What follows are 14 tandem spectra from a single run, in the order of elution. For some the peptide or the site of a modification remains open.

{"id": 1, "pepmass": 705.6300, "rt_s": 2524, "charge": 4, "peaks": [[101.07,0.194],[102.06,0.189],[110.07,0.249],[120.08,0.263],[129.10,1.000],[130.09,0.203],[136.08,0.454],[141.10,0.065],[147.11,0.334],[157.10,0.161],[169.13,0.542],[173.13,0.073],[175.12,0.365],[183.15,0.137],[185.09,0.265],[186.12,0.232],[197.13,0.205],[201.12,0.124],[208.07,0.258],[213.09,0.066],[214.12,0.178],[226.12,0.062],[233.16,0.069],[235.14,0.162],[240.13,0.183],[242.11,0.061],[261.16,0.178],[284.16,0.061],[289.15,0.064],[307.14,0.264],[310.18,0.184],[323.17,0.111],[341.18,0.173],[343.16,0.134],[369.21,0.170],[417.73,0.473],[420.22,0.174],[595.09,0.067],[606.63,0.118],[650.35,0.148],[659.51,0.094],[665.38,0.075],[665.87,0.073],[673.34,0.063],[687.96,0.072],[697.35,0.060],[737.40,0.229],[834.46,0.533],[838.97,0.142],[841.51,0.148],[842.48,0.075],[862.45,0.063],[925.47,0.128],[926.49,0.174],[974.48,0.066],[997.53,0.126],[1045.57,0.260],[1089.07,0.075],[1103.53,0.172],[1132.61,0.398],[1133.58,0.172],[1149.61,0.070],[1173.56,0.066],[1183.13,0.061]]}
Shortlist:
#1 VGTTPVSSPSQTPRPQPGPIPPHTQVR via the M+1 peak [90%]
Mods: none
Formula: C123H200N38O38
Order not fixed by the main ion series: V1-G2, T3-V6, P9-T12, P13-I20, P22-V26
Peak assignments:
Imm-Q 101.07
Imm-H 110.07
a2 129.10
b2 157.10
y1 175.12
b3-H2O 240.13
int. PVS 284.16
int. PQP 323.17
b4-H2O 341.18
y6++ 369.21
y7++ 417.73
y6 737.40
y7 834.46
y15++ 838.97
y19++ 1045.57
y21++ 1132.61
b23-H2O++ 1149.61

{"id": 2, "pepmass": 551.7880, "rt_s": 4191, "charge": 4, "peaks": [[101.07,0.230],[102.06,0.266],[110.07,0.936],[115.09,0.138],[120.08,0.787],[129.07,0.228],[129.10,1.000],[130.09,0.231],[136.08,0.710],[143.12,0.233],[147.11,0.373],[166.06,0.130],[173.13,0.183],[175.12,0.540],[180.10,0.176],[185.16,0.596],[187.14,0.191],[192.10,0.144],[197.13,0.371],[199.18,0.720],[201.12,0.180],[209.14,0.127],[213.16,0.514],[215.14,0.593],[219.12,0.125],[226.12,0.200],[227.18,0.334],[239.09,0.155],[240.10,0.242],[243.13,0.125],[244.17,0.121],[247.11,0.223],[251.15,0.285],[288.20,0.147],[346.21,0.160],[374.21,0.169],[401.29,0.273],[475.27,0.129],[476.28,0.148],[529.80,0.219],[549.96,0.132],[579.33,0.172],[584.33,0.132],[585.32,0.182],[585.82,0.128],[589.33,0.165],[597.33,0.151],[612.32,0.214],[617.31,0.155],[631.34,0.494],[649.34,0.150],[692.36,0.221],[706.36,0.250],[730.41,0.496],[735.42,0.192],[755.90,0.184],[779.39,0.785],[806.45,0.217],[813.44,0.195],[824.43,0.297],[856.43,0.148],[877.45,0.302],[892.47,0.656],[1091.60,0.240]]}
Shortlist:
#1 EILHHVNQAVRDM[+15.9949]EDLLR [90%]
Mods: oxidation on M13
Formula: C93H154N30O30S
Mass error: +2.8 ppm
Order not fixed by the main ion series: L3-H4, H5-Q8, A9-D15
Peak assignments:
Imm-Q 101.07
a1 102.06
Imm-H 110.07
y1 175.12
a2 215.14
b2 243.13
y2 288.20
y3 401.29
b4-H2O 475.27
b5-H2O 612.32
y10++ 617.31
y17+++ 692.36
y13-NH3++ 779.39
y14-CH4SO++ 824.43
y14++ 856.43

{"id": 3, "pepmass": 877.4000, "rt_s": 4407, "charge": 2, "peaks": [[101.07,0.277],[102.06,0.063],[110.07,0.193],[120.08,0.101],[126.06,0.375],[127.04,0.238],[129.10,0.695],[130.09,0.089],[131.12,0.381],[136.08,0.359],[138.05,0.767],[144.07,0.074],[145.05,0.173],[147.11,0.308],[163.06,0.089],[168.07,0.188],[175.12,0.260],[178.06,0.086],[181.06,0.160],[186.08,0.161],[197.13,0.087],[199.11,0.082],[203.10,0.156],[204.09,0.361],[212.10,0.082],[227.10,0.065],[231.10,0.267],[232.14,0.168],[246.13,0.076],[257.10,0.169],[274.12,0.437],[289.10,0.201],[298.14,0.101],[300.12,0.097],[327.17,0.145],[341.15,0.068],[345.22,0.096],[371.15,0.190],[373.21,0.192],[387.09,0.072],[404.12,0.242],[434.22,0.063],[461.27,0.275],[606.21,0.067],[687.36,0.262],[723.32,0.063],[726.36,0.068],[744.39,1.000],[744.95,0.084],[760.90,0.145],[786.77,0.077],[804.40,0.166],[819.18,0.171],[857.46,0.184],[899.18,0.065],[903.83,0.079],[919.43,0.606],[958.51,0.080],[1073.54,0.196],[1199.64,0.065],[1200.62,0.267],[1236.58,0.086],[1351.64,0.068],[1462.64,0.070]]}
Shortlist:
#1 LC[+57.0215]Q[+0.9840]DYDTIGPEGGSLK [95%]
Mods: carbamidomethylation on C2 and deamidation on Q3
Formula: C74H116N18O29S
Mass error: -1.2 ppm
Order not fixed by the main ion series: L1-C2, D4-Y5, P10-E11, G12-L15
Peak assignments:
Imm-E 102.06
y1-H2O 129.10
y1-NH3 130.09
Imm-Y 136.08
y1 147.11
a2 246.13
b2 274.12
int. GPEG 341.15
y5 461.27
y7 687.36
y8 744.39
y9 857.46
y10 958.51
y11 1073.54
y13 1351.64

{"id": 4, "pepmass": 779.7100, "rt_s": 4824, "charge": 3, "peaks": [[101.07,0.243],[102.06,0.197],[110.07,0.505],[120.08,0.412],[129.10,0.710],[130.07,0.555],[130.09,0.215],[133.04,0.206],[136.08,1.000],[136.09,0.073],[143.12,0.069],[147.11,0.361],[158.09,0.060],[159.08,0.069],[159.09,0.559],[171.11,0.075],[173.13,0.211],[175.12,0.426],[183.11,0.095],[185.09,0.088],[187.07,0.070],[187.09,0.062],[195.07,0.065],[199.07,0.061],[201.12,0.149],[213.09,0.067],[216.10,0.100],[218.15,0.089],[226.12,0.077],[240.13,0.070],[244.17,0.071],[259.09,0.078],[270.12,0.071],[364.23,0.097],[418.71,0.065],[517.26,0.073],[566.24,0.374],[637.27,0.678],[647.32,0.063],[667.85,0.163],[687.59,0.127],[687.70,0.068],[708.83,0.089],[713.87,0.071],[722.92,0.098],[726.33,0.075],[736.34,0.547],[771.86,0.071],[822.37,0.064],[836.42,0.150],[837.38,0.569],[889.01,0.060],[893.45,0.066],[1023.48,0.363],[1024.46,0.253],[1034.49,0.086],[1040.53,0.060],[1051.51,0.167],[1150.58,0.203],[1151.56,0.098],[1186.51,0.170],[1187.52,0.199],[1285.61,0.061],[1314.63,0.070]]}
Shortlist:
#1 ILHQTQDSQVYWTVAC[+57.0215]GSSR via the M+1 peak [90%]
Mods: carbamidomethylation on C16
Formula: C100H154N30O33S
Order not fixed by the main ion series: I1-H3, Q4-D7, S8-Q9, C16-S19
Peak assignments:
Imm-Q 101.07
Imm-H 110.07
Imm-C(cam) 133.04
Imm-Y 136.08
int. VA-CO 143.12
y1-NH3 158.09
Imm-W 159.09
int. VA 171.11
int. TV-CO 173.13
y1 175.12
int. TV-H2O 183.11
int. TV 201.12
int. SQ 216.10
b3 364.23
b7++ 418.71
b9-H2O++ 517.26
y5 566.24
y6 637.27
y7 736.34
b7 836.42
y8 837.38
y9 1023.48
b9-NH3 1034.49
b9 1051.51
b10 1150.58
y11 1285.61

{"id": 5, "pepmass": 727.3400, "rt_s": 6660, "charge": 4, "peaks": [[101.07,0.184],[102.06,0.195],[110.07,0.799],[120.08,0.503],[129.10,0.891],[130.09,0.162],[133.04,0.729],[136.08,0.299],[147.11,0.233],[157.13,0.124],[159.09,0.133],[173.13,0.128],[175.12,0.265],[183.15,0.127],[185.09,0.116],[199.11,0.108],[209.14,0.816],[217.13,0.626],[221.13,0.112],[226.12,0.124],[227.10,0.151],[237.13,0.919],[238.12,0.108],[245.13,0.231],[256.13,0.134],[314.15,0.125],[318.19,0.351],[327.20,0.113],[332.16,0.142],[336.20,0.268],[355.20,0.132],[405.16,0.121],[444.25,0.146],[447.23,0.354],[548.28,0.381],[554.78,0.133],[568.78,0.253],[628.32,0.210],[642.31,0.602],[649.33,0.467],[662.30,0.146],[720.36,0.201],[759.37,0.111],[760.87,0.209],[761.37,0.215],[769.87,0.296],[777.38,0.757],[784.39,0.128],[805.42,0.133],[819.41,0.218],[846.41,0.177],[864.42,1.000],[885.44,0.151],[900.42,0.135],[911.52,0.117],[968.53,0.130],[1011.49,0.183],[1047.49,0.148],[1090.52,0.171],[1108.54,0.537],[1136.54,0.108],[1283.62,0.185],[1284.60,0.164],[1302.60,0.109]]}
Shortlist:
#1 HVVFTAETHNFPTGVC[+57.0215]PFSGATTGTGGR via the M+1 peak [90%]
Mods: carbamidomethylation on C16
Formula: C127H189N37O40S
Order not fixed by the main ion series: H1-V2, F4-E7, H9-N10, P12-G14, G24-G27
Peak assignments:
Imm-E 102.06
Imm-H 110.07
Imm-F 120.08
Imm-C(cam) 133.04
y1 175.12
int. PT 199.11
a2 209.14
int. FP-CO 217.13
b2 237.13
int. PTG-H2O 238.12
int. FP 245.13
int. PTG 256.13
int. PFS-H2O 314.15
b3-H2O 318.19
int. PFS 332.16
b3 336.20
int. PTGV 355.20
int. C[+57.0215]PF 405.16
y5 447.23
y6 548.28
y12++ 554.78
b10++ 568.78
b11++ 642.31
y7 649.33
y8 720.36
b14-H2O++ 760.87
b14-H2O++ isotope 761.37
b14++ 769.87
y9 777.38
b7 784.39
b15++ 819.41
y10-H2O 846.41
y10 864.42
b8 885.44
y11 1011.49
y12-H2O 1090.52
y12 1108.54
b10 1136.54
b11 1283.62

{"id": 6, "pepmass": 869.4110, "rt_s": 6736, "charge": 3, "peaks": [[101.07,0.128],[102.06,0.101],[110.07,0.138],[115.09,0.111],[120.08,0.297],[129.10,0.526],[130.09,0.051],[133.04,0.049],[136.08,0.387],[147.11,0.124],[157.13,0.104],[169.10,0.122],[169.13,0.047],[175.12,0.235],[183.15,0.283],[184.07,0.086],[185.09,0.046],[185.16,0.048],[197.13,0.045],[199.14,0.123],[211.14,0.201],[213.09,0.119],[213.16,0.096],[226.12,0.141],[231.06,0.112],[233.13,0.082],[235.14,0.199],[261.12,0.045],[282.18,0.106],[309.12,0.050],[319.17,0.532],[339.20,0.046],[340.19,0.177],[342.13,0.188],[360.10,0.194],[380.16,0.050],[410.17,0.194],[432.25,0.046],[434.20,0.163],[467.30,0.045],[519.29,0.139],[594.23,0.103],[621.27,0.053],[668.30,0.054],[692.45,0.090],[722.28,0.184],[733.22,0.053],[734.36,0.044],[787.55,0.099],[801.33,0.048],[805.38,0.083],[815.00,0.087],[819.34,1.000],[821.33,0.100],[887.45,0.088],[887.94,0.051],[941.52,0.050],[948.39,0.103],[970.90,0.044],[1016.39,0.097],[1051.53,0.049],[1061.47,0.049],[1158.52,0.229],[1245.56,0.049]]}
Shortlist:
#1 YVKQPLPDEFGSSPLEPGAC[+57.0215]N[+0.9840]GSR [99%]
Mods: carbamidomethylation on C20 and deamidation on N21
Formula: C113H172N30O39S
Mass error: -0.3 ppm
Order not fixed by the main ion series: Y1-Q4, P5-D8, E9-S12, G18-A19, G22-S23
Peak assignments:
Imm-Q 101.07
Imm-E 102.06
Imm-F 120.08
Imm-C(cam) 133.04
Imm-Y 136.08
y1 175.12
int. PL-CO 183.15
int. SP 185.09
int. PL 211.14
int. PD 213.09
int. QP 226.12
a2 235.14
y3 319.17
int. QPL 339.20
int. PLE 340.19
int. PDE 342.13
y8++ 410.17
y4 434.20
int. KQPL 467.30
b4 519.29
y5 594.23
y7 722.28
y8-H2O 801.33
y8 819.34
b8 941.52
y9 948.39
y10 1061.47
y11 1158.52
y12 1245.56

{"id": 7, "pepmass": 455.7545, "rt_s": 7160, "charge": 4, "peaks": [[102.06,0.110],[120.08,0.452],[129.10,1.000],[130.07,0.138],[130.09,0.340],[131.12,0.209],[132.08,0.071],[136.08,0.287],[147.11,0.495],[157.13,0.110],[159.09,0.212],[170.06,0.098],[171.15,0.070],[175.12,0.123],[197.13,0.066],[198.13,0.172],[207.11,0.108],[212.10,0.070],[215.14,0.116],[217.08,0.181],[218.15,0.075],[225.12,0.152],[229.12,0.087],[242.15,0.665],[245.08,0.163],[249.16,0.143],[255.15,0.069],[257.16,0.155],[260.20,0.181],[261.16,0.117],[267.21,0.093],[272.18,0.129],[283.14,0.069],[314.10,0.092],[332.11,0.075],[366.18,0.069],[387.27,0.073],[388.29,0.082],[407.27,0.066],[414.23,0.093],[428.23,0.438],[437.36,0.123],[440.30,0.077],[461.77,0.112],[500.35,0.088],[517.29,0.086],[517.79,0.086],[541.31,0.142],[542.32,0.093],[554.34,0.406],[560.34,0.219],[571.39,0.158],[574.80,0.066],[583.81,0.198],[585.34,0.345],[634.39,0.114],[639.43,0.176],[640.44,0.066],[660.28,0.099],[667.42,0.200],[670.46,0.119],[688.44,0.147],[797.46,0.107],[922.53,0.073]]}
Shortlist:
#1 LQWLLDESFKGDKIK [99%]
Mods: none
Formula: C85H134N20O24
Mass error: +0.5 ppm
Order not fixed by the main ion series: L1-Q2, D6-E7, S8-F9, G11-D12
Peak assignments:
Imm-E 102.06
Imm-F 120.08
y1-H2O 129.10
y1-NH3 130.09
y1 147.11
Imm-W 159.09
b2-NH3 225.12
b2 242.15
y2 260.20
int. DES-H2O 314.10
int. DES 332.11
y3 388.29
int. GDKI 414.23
b3 428.23
y8++ 461.77
y9-H2O++ 517.29
y9-H2O++ isotope 517.79
b4 541.31
y5-H2O 542.32
y5 560.34
y10-H2O++ 574.80
y10++ 583.81
y6 688.44
y8 922.53
Further peaks fit a co-eluting peptide: RLGINLLGGPLGGK (3+), giving y3 261.16, b4 440.30, b5 554.34, y7 585.34, b6 667.42

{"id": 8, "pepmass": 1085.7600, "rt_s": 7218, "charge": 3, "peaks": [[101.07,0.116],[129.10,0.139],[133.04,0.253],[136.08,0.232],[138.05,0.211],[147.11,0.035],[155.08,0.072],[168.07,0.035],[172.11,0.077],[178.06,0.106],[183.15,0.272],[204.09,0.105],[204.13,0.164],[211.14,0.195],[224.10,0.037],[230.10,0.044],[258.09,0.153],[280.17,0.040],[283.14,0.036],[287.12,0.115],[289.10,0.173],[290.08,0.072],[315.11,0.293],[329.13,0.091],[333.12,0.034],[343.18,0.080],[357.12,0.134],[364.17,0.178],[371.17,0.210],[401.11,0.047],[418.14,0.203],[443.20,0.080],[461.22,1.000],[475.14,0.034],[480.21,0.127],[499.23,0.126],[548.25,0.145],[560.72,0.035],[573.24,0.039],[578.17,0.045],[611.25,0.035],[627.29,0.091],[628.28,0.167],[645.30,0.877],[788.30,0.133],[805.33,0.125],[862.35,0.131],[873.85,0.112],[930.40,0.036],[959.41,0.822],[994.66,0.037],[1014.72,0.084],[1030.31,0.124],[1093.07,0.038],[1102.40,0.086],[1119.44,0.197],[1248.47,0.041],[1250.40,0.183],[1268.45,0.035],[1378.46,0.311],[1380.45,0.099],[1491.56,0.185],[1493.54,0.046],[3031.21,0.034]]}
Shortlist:
#1 C[+57.0215]NVC[+57.0215]EC[+57.0215]HSGYQLPLC[+57.0215]QEC[+57.0215]PGC[+57.0215]PSPC[+57.0215]GK via the M+1 peak [45%]
#2 C[+57.0215]N[+0.9840]VC[+57.0215]EC[+57.0215]HSGYQLPLC[+57.0215]QEC[+57.0215]PGC[+57.0215]PSPC[+57.0215]GK [25%]
#3 C[+57.0215]NVC[+57.0215]EC[+57.0215]HSGYQ[+0.9840]LPLC[+57.0215]QEC[+57.0215]PGC[+57.0215]PSPC[+57.0215]GK [15%]
Peak assignments, taking the likeliest candidate:
Imm-Q 101.07
y1-H2O 129.10
a1 133.04
Imm-Y 136.08
y1 147.11
int. PG 155.08
int. LP-CO 183.15
y2 204.13
int. LP 211.14
int. C[+57.0215]Q 289.10
int. C[+57.0215]E 290.08
int. C[+57.0215]PG 315.11
b3-NH3 357.12
y3 364.17
int. PLC[+57.0215] 371.17
int. C[+57.0215]QE 418.14
y4-H2O 443.20
y4 461.22
int. C[+57.0215]PGC[+57.0215] 475.14
y9++ 480.21
int. PLC[+57.0215]Q 499.23
y5 548.25
int. C[+57.0215]QEC[+57.0215] 578.17
y6-H2O 627.29
y6-NH3 628.28
y6 645.30
y7-NH3 788.30
y7 805.33
y8 862.35
y15++ 873.85
y16++ 930.40
y9 959.41
b8-NH3 1030.31
y10-NH3 1102.40
y10 1119.44
y11 1248.47
b10-NH3 1250.40
b11-NH3 1378.46
b12-NH3 1491.56

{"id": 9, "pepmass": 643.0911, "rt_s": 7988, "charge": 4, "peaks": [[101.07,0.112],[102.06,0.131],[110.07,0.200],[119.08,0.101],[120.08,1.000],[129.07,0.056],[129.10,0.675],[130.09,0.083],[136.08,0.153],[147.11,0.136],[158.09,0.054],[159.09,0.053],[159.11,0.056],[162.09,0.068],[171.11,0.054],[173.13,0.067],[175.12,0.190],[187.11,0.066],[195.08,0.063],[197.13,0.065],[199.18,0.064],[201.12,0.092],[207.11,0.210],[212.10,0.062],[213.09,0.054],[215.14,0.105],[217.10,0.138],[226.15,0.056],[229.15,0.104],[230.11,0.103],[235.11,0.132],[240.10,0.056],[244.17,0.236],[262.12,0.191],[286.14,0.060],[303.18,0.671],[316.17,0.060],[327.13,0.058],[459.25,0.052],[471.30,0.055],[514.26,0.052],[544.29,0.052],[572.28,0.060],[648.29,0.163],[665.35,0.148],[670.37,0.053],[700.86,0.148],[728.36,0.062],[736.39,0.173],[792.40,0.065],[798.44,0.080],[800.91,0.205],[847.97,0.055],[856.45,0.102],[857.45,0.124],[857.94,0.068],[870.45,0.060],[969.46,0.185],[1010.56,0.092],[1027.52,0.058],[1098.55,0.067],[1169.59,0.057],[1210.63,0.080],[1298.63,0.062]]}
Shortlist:
#1 TQKLQQELEAANQSLAELRDQR [90%]
Mods: none
Formula: C106H181N35O39
Mass error: +3.8 ppm
Order not fixed by the main ion series: T1-Q2, K3-L4, Q5-E7, N12-Q13, S14-D20
Peak assignments:
Imm-Q 101.07
Imm-E 102.06
y1-NH3 158.09
y1 175.12
b2-H2O 212.10
b2-NH3 213.09
b2 230.11
y2 303.18
b4 471.30
int. ELRD 514.26
y9++ 544.29
y11++ 665.35
y5-NH3 670.37
y12++ 700.86
y13++ 736.39
y14-NH3++ 792.40
y14++ 800.91
b7 856.45
y15++ 857.45
y7-NH3 870.45

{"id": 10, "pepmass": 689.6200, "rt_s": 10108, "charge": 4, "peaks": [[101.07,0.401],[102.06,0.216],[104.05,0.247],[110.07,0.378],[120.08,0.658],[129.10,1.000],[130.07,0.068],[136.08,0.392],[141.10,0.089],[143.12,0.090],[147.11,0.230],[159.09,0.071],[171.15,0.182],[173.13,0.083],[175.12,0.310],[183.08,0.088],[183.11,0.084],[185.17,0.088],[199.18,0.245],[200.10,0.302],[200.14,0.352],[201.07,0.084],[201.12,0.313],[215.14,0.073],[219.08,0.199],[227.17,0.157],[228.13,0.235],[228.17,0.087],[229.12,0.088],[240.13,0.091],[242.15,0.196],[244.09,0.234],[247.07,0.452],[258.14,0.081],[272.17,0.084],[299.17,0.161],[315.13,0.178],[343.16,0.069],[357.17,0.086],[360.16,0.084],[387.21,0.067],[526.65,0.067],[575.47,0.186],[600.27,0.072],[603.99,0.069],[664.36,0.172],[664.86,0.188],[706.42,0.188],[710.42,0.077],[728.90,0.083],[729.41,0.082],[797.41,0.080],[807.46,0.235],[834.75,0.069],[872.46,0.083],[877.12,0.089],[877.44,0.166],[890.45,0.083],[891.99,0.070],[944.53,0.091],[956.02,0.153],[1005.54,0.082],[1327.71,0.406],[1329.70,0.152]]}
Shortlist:
#1 MDISGLQVQDIVKPNTAHTFIITGR via the M+1 peak [85%]
Mods: none
Formula: C121H200N34O37S
Order not fixed by the main ion series: M1-D2, S4-Q7, D10-K13, P14-A17, F20-G24
Peak assignments:
Imm-Q 101.07
Imm-M 104.05
Imm-H 110.07
Imm-F 120.08
y1 175.12
a2 219.08
int. ISG-H2O 240.13
b2 247.07
int. ISG 258.14
int. GLQ 299.17
int. VQD 343.16
int. QDI 357.17
b3 360.16
y12++ 664.36
y12++ isotope 664.86
y6 706.42
y7 807.46
y16++ 891.99
y8 944.53
y17++ 956.02
y18++ 1005.54
y12 1327.71

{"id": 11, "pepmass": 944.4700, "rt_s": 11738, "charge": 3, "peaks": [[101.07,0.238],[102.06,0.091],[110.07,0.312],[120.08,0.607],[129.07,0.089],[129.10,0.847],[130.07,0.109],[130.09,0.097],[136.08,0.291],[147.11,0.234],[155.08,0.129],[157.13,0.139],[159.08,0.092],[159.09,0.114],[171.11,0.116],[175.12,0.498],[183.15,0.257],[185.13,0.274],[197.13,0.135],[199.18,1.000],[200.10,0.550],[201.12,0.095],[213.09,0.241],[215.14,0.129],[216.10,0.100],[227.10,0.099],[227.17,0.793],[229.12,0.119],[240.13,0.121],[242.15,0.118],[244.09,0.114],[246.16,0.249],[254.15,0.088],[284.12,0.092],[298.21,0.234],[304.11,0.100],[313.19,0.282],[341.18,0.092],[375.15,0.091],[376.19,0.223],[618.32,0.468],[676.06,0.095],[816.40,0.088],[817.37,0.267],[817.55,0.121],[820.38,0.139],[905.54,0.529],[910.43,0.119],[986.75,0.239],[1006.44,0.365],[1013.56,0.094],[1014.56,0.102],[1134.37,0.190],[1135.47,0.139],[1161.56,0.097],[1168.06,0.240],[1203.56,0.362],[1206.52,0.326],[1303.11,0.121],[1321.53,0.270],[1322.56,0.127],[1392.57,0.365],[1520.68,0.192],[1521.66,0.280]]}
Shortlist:
#1 ILAQATSDLVN[+0.9840]AIKADAEGESDLENSR [98%]
Mods: deamidation on N11
Formula: C117H195N33O48
Mass error: +1.7 ppm
Order not fixed by the main ion series: T6-V10, N11-I13, G19-E20, S21-D22, L23-E24, N25-S26
Peak assignments:
Imm-Q 101.07
Imm-E 102.06
y1 175.12
a2 199.18
b2 227.17
b3 298.21
int. TSD 304.11
int. LAQ 313.19
int. ATSD 375.15
y3 376.19
y5 618.32
y7 820.38
y17++ 910.43
y9 1006.44
y10 1135.47
y22++ 1168.06
y23++ 1203.56
y11 1206.52
y25++ 1303.11
y12 1321.53
y13 1392.57
y14 1520.68

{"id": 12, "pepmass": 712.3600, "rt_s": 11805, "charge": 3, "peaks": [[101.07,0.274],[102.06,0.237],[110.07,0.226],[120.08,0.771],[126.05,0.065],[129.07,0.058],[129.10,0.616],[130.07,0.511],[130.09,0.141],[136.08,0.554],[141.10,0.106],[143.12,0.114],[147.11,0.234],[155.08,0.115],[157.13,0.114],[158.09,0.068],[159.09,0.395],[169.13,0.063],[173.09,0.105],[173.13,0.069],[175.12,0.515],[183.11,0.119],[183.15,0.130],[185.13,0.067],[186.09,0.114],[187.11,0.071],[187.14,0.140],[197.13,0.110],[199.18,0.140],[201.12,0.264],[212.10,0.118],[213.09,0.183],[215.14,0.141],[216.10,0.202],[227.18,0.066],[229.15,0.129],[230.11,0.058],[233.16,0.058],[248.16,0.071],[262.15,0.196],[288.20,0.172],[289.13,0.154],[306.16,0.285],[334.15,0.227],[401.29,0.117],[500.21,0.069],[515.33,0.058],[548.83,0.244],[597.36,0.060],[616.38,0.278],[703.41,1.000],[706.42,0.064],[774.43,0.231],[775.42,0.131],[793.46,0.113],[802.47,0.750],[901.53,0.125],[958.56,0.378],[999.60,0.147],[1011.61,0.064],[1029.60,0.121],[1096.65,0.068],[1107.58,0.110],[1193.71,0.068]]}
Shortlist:
#1 WFLN[+0.9840]GQEETAGVVSTNLIR [80%]
#2 WFLNGQ[+0.9840]EETAGVVSTNLIR [5%]
Localization is not certain.
Peak assignments, taking the likeliest candidate:
Imm-Q 101.07
Imm-E 102.06
Imm-F 120.08
int. AG 129.07
int. TA-H2O 155.08
y1-NH3 158.09
Imm-W 159.09
int. TA 173.09
y1 175.12
int. GQ 186.09
int. VS 187.11
int. LI-CO 199.18
int. TAG-H2O 212.10
int. TN 216.10
int. LI 227.18
int. TAG 230.11
y2 288.20
a2 306.16
b2 334.15
y3 401.29
y4 515.33
y5 616.38
y6 703.41
y7 802.47
y8 901.53
y9 958.56
y10 1029.60

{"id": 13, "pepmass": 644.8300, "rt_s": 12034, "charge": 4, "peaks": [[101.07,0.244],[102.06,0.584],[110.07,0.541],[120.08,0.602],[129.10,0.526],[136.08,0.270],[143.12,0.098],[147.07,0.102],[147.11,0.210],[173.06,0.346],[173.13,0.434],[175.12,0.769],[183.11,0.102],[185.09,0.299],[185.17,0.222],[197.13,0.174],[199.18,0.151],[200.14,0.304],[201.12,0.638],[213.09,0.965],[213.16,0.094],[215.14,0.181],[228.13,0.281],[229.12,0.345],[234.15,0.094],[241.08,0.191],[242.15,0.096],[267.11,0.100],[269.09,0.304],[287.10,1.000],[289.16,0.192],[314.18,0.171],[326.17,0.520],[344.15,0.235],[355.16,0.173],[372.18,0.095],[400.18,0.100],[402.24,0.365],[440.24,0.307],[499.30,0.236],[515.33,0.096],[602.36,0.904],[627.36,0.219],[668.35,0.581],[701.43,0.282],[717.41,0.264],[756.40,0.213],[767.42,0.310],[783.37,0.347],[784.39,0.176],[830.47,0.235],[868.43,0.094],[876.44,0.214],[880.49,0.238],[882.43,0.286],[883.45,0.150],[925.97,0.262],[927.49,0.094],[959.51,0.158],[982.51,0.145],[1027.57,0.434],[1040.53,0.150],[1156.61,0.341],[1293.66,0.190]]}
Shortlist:
#1 DGNLPDIVNSGSLHEFLVNLHER via the M+1 peak [90%]
Mods: none
Formula: C112H175N33O37
Order not fixed by the main ion series: D1-G2, P5-D6, N9-L13, N19-E22
Peak assignments:
Imm-E 102.06
Imm-H 110.07
Imm-F 120.08
b2 173.06
y1 175.12
b3-H2O 269.09
b3 287.10
int. LPD 326.17
b4 400.18
y5 668.35
y6 767.42
y15++ 876.44
y7 880.49
y16++ 925.97
y17++ 982.51
y8 1027.57
y9 1156.61
y10 1293.66
Further peaks fit a co-eluting peptide: KNSLISSLEEEVSILNR (3+), giving y2 289.16, y3 402.24, y4 515.33, y5 602.36, y6 701.43, y7 830.47

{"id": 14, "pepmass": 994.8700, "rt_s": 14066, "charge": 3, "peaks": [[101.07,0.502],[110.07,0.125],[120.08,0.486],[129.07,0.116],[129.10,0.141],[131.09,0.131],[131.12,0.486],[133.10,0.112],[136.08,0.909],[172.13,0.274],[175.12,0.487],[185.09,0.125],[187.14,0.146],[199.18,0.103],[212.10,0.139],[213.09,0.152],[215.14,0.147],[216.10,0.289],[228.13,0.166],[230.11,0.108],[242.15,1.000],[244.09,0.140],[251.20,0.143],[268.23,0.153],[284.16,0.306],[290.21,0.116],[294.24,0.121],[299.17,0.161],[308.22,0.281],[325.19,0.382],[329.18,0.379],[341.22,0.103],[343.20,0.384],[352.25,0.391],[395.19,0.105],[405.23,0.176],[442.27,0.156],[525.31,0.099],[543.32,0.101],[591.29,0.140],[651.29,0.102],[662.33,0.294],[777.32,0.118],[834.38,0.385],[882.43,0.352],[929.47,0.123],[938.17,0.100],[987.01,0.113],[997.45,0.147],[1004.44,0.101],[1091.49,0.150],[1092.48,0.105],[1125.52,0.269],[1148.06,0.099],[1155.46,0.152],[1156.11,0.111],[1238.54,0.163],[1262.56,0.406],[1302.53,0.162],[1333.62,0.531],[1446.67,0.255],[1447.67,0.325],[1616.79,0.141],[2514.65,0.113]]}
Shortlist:
#1 IQTLSQLLLN[+0.9840]LQAVIAHQDSYVETQR [60%]
#2 IQTLSQ[+0.9840]LLLNLQAVIAHQDSYVETQR [15%]
#3 IQTLSQLLLNLQAVIAHQDSYVETQR via the M+1 peak [10%]
Peak assignments, taking the likeliest candidate:
Imm-Q 101.07
Imm-H 110.07
Imm-Y 136.08
y1 175.12
b2 242.15
int. QAV 299.17
b3-H2O 325.19
int. LSQ 329.18
b3 343.20
int. LSQL 442.27
b5-H2O 525.31
b5 543.32
y7 882.43
y16++ 929.47
y17++ 987.01
y8 997.45
y9 1125.52
y10 1262.56
y11 1333.62
y14 1616.79

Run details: Organism of origin: Homo sapiens. Recorded for this sample: material: peripheral blood mononuclear cells; treatment: untreated control; extract: cytoplasmic proteins; method: LC-MS/MS, Q Exactive. Enzyme: trypsin. The peptide ions were fragmented by HCD.